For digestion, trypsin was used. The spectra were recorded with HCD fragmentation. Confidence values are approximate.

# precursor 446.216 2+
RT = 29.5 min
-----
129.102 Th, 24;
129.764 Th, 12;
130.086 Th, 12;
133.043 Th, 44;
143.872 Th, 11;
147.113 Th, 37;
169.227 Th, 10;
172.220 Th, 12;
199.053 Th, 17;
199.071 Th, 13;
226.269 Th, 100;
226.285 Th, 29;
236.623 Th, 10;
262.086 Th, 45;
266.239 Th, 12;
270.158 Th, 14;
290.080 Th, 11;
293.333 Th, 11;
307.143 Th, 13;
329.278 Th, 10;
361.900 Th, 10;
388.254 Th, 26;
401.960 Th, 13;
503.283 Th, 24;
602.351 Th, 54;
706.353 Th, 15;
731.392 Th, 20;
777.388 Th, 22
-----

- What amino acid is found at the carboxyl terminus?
  K, lysine.

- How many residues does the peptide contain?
  Peptide length = 8 residues.

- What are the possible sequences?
  C[+57.0215]EVDGAIK 0.99

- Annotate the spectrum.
  y1-H2O (129.102), y1-NH3 (130.086), a1 (133.043), y1 (147.113), a2 (262.086), b2 (290.080), y4 (388.254), y5 (503.283), y6 (602.351), y7 (731.392)

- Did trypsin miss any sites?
  No missed sites.

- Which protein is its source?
  Eukaryotic translation initiation factor 3 subunit 7 (CHLRE_05g242300v5, A0A2K3DSI2, Chlamydomonas reinhardtii), residues 367 to 374.

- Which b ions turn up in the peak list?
  b2.